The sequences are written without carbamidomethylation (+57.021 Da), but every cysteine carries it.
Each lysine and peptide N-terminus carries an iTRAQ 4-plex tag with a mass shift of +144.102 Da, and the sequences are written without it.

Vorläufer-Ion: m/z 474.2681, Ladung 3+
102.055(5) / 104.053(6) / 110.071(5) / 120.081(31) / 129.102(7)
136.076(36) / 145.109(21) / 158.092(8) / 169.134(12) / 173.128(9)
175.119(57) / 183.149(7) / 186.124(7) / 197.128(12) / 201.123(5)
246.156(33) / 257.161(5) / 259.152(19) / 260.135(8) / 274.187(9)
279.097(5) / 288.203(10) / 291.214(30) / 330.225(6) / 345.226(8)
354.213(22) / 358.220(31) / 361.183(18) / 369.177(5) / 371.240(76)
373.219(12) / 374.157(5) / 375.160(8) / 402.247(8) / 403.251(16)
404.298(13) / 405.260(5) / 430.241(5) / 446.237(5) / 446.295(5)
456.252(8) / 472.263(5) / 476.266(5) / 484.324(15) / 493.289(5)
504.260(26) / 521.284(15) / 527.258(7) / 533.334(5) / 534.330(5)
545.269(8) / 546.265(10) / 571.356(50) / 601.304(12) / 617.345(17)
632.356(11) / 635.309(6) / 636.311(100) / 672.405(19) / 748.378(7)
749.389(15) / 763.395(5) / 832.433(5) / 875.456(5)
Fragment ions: 175.12: y1 +R, 274.19: y2 +V, 371.24: y3 +P, 186.12: y3++, 484.32: y4 +I, 571.36: y5 +S, 672.41: y6 +T, 259.15: b1 +N, 358.22: b2 +V, 521.28: b3 +Y, 636.31: b4 +D, 749.39: b5 +L, 158.09: y1-NH3, 257.16: y2-NH3, 354.21: y3-NH3, 504.26: b3-NH3, 832.43: b6-H2O, 330.23: a2, 493.29: a3, 169.13: int PV-CO, 173.13: int SI-CO, 197.13: int PV, 201.12: int SI, 279.10: int YD, 136.08: immonium Y, 145.11: tag ion
Rank 1: NVYDLTSIPVR [confident, 99%]
PTMs: only the fixed ones; Molecular formula: C61[13C]3H105N16[15N]O19; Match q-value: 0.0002; Neutral mass: 1419.782 Da; Stretches of unproven order: none

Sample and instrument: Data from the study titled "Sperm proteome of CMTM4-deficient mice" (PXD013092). The sample was sourced from Mus musculus. Experimental condition: material: sperm; itraq mix: Cmtm4 knockout and wild type. Digestion was done with trypsin. MS/MS acquired on Q Exactive.